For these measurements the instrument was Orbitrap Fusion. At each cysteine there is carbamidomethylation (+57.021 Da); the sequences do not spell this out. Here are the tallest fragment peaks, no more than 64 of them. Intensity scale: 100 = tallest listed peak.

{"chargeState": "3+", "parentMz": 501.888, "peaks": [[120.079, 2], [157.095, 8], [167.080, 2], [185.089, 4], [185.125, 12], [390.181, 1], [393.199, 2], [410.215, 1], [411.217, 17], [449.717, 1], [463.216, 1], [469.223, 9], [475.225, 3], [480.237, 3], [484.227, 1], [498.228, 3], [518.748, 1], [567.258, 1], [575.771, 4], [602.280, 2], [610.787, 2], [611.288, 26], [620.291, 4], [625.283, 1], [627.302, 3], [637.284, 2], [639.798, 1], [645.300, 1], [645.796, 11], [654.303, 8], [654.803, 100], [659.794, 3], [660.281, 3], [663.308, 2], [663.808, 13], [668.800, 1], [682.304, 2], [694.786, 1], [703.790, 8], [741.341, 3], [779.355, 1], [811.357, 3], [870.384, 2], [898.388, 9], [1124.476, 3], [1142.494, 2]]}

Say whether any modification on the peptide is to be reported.
Yes, the peptide carries a heavy SILAC label on R5, phosphorylation on S9 and a heavy SILAC label on R12.

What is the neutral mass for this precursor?
Neutral mass: 1502.642 Da; formula: (m/z − 1.00728) × 3.

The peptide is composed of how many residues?
12 residues in total.

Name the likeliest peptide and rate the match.
PSANR(+10.01)ENFS(+79.97)PER(+10.01)
Reliability: near certain, 99%

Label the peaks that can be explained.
[(120.079, "immonium F"), (157.095, "a2"), (167.080, "b2-H2O"), (185.089, "b2"), (185.125, "y1"), (390.181, "b7++"), (411.217, "y3"), (469.223, "p-H3PO4+++"), (480.237, "y4-H3PO4"), (498.228, "b9-H3PO4++"), (518.748, "y8-H3PO4++"), (575.771, "y9-H3PO4++"), (627.302, "y5-H3PO4"), (654.803, "y11-H3PO4++"), (694.786, "y11-H2O++"), (703.790, "y11++"), (741.341, "y6-H3PO4"), (779.355, "b7"), (870.384, "y7-H3PO4")]

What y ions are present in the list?
y1, y3 and y11.